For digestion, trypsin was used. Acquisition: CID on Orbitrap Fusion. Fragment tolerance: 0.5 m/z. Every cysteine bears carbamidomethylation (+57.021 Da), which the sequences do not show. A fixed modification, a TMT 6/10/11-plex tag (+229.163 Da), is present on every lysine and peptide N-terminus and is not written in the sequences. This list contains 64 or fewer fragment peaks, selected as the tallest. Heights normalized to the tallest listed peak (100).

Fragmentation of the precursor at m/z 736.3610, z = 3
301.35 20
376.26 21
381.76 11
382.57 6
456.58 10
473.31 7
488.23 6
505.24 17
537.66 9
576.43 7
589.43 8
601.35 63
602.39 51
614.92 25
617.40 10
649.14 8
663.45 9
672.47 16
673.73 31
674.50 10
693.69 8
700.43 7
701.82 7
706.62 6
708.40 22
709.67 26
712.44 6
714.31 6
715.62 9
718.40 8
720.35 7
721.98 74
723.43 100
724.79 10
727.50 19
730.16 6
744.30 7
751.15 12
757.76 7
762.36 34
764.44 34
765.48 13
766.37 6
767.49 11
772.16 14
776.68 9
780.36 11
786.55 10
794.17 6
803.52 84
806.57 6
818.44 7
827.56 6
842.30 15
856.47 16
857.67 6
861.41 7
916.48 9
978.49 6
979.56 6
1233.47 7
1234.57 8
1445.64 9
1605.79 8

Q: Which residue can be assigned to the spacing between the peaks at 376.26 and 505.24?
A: The residue mass of glutamate (E) is 129.04, which matches the gap of 128.98.

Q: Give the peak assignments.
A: 376.26 y1 | 505.24 y2 | 762.36 y4 | 381.76 y4++ | 861.41 y5 | 764.44 y10++ | 1233.47 b8 | 617.40 b8++ | 673.73 b9++ | 1445.64 b10 | 723.43 b10++ | 1605.79 b11 | 803.52 b11++ | 744.30 y4-H2O | 714.31 b10-H2O++

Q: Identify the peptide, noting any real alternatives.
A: FSSECFMDLVCPEK (secure)

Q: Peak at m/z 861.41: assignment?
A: Assignment for m/z 861.41: y5, i.e. the last 5 residues (VCPEK), charge 1+.